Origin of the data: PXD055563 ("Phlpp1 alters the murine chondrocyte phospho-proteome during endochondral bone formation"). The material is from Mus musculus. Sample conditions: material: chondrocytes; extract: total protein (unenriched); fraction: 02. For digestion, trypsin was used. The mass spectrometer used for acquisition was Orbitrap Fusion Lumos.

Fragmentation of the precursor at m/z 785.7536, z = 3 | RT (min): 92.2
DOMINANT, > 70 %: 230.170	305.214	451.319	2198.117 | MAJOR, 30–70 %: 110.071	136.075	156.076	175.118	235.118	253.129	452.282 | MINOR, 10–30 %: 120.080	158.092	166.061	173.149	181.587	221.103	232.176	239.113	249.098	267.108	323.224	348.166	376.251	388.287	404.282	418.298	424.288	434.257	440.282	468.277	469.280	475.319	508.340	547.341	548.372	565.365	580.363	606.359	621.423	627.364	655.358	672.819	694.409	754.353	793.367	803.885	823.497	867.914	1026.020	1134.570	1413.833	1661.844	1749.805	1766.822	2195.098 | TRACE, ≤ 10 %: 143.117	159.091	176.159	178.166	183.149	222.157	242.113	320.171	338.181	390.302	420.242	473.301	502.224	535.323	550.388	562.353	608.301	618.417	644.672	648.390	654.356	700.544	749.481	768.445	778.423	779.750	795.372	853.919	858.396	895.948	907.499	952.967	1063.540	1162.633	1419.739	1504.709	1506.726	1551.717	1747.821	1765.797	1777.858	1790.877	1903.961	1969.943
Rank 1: [+304.2071]-FLENQEQEYVQAVK[+304.2071] plus a sodium ion in place of a proton (+21.982 Da), site not determined
Reliability: 90%
Neutral mass: 2354.239 Da
Labelled peaks: 120.080 (imm. F), 136.075 (imm. Y), 305.214 (cleaved tag), 424.288 (a1), 451.319 (y1), 452.282 (b1), 550.388 (y2), 565.365 (b2), 621.423 (y3), 694.409 (b3), 749.481 (y4), 779.750 (precursor-H2O+++), 895.948 (y12++), 1162.633 (y7), 1419.739 (y9), 1661.844 (y11), 1790.877 (y12), 1903.961 (y13)